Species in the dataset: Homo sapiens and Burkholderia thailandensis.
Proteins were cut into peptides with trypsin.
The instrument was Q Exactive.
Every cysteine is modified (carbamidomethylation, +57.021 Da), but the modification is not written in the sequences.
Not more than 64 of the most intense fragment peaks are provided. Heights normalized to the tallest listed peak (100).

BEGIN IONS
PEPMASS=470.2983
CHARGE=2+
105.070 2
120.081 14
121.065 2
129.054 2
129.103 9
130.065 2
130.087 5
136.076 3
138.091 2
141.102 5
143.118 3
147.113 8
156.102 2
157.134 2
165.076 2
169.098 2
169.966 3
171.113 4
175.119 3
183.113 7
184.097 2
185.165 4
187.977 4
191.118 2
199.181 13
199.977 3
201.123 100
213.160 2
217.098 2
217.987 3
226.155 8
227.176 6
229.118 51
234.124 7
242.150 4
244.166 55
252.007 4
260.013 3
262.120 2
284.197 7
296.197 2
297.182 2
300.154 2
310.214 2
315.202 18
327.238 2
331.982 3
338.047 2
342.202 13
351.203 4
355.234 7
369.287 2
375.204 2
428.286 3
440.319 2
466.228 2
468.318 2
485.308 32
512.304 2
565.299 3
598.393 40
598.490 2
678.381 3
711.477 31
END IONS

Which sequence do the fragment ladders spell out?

Precursor m/z = 470.2983, charge = 2+, neutral mass = 938.582 Da.

In the y series, reading runs from the C-terminus and begins at water plus a proton (19.018):
y1 147.113: +128.095 = K
y2 244.166: +97.053 = P
y3 315.202: +71.036 = A
y4 428.286: +113.084 = L/I
y5 485.308: +57.022 = G
y6 598.393: +113.085 = L/I
y7 711.477: +113.084 = L/I
The last y ion falls 228.11 short of MH+, which corresponds to tentatively D + L/I, or E + V, or M + P, order unknown

We read the b series from the N-terminus, starting from a proton (1.007):
b2 229.118: +228.111 = tentatively D + L/I, or E + V, or M + P, order unknown
b3 342.202: +113.084 = L/I
b5 512.304: +170.102 = tentatively A + V, or G + L/I, order unknown

Combined: <gap 228.111>LLGLAPK. These steps give only the mass of each gap. Any L could be I.

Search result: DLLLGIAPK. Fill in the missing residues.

228.111: DL, 228.111 by calculation
Calculated mass 938.580 Da; observed 938.582 Da.

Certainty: firm, 99%
Ions assigned: {"147.113": "y(1) +K", "244.166": "y(2) +P", "315.202": "y(3) +A", "428.286": "y(4) +I", "485.308": "y(5) +G", "598.393": "y(6) +L", "711.477": "y(7) +L", "229.118": "b(2) +DL", "342.202": "b(3) +L", "512.304": "b(5) +LG", "129.103": "y(1)-H2O", "130.087": "y(1)-NH3", "226.155": "y(2)-H2O", "201.123": "a(2)", "141.102": "internal AP-CO", "143.118": "internal LG-CO", "169.098": "internal AP", "171.113": "internal LG", "199.181": "internal LL-CO", "227.176": "internal LL", "242.150": "internal GIA", "284.197": "internal LLG", "355.234": "internal LGIA"}